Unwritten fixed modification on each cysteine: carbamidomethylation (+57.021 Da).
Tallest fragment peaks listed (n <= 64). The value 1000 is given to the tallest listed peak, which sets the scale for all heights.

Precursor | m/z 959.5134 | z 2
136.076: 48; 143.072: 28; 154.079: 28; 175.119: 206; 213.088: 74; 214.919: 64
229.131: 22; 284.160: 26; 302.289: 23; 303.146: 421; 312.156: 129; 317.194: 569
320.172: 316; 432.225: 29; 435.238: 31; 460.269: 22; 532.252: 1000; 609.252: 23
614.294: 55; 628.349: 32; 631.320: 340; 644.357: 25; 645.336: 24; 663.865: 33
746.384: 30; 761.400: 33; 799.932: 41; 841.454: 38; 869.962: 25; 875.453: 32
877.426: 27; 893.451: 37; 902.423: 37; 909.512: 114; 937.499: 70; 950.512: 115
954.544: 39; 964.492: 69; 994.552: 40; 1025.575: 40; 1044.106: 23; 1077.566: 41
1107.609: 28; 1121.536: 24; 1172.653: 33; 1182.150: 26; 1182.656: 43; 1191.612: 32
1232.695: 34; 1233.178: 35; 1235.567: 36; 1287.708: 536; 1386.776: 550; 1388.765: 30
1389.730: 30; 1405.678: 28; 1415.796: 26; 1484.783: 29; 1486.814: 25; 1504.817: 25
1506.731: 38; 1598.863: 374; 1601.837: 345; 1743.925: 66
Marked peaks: immonium Y = 136.076, y1 = 175.119, PD internal = 213.088, y2-NH3 = 229.131, b2-NH3 = 303.146, PDV internal = 312.156, y3 = 317.194, b2 = 320.172, y4 = 432.225, b4 = 532.252, b5-NH3 = 614.294, b11-H2O++ = 628.349, b5 = 631.320, y13++ = 644.357, y7 = 645.336, b12-H2O++ = 663.865, y8 = 746.384, y16++ = 799.932, b7 = 841.454, y9-H2O = 875.453, y9 = 893.451, precursor-H2O++ = 950.512, b8 = 954.544, y10 = 964.492, b9 = 1025.575, y11 = 1077.566, b10 = 1172.653, y13 = 1287.708, y14 = 1386.776, y15-NH3 = 1484.783, b14 = 1486.814, y16 = 1598.863, b15 = 1601.837, b17 = 1743.925
Peptide call: YRPDVPILAFTAAADAAR
Estimated confidence: almost certain
Alternatives: none
Modified residues: none
Elemental formula: C87H136N24O25
Error: +0.7 ppm
Explained intensity: 85%
Backbone bonds with an ion: 11 of 17
Source protein: Pyruvate kinase (Esi_0349_0012, D7FYR2)
Species: Ectocarpus siliculosus
Observed mass: 1917.012 Da

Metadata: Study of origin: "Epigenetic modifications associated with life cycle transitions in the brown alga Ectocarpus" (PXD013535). This sample is of Ectocarpus siliculosus origin. Recorded for this sample: strain: Ec32; material: histones from isolated nuclei; extract: acid-extracted histones, SDS-PAGE gel band, protease digest. Protease used: trypsin. The mass spectrometer used was Q Exactive HF-X, with HCD as the fragmentation method.